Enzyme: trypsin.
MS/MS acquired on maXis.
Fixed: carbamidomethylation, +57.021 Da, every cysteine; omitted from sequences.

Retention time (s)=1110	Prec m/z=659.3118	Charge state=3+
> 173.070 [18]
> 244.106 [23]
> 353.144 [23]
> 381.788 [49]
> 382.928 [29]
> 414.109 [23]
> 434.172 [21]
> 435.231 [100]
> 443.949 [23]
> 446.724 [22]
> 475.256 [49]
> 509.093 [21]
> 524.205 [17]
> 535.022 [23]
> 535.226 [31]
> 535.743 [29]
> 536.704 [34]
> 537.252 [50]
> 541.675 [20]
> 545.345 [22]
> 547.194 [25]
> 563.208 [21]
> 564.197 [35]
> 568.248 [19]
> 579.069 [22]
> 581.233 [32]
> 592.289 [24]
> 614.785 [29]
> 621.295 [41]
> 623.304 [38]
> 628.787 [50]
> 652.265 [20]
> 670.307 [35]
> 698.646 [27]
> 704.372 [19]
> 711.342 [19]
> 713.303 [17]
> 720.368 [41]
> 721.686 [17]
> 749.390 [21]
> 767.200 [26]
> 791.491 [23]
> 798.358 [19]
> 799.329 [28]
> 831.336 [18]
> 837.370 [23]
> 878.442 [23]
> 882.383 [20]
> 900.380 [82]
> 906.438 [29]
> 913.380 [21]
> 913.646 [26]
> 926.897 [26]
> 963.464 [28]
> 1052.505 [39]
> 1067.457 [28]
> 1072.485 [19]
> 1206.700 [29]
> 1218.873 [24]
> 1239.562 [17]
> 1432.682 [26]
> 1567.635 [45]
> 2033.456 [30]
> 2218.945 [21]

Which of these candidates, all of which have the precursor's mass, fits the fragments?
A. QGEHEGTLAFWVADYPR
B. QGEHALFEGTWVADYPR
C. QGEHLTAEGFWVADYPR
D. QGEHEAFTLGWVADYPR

QGEHEAFTLGWVADYPR, candidate D. Matched b and y ions by option: 7 for A, 6 for B, 7 for C and 11 for D.

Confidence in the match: secure
Fragment assignments:
435.231 y3
621.295 y5
720.368 y6
906.438 y7
963.464 y8
581.233 b5
652.265 b6
799.329 b7
900.380 b8
535.743 b10 2+
628.787 b11 2+
434.172 b4-H2O
563.208 b5-H2O
564.197 b5-NH3
882.383 b8-H2O
1239.562 b11-NH3